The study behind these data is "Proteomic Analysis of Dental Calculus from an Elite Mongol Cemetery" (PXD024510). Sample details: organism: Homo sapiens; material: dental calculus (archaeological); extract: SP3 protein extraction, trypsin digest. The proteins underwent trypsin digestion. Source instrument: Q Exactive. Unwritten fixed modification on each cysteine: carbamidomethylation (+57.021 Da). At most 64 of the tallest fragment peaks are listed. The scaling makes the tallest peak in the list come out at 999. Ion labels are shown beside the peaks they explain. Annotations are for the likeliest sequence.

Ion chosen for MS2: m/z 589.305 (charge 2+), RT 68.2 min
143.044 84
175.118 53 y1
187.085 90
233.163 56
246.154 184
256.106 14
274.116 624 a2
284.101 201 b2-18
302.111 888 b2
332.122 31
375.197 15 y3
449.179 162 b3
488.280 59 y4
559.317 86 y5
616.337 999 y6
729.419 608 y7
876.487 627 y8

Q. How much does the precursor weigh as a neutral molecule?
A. Subtract 1.00728 from the m/z and multiply the result by 2: 1176.595 Da.

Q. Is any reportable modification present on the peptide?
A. No, there is none to report.

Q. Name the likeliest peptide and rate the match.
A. DWFLGALAER
P(correct): 0.99